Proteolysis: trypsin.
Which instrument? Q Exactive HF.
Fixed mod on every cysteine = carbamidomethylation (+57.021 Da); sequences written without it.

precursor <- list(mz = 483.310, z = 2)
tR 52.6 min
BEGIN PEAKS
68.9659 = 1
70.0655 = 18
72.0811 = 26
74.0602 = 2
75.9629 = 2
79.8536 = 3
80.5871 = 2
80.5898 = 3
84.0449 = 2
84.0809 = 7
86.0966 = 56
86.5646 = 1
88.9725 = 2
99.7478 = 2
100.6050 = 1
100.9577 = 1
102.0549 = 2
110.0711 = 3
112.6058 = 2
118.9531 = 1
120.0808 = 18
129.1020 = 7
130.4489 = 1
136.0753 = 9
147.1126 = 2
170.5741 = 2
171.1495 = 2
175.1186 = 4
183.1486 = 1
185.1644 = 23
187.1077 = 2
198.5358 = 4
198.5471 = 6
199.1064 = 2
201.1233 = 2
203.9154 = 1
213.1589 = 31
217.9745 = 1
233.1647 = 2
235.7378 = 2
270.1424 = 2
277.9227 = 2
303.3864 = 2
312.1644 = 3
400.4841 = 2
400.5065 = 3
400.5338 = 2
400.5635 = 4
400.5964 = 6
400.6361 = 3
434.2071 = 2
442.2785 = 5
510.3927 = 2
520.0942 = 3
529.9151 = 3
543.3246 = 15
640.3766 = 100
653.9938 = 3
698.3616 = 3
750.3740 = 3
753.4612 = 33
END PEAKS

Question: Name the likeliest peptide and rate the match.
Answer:
1) VLLPTLGPR (99%)

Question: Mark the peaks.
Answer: 70.0655 (imm P) | 72.0811 (imm V) | 74.0602 (imm T) | 86.0966 (imm L/I) | 175.1186 (y1) | 185.1644 (a2) | 199.1064 (int PT) | 213.1589 (b2) | 312.1644 (y3-NH3) | 442.2785 (y4) | 543.3246 (y5) | 640.3766 (y6) | 753.4612 (y7)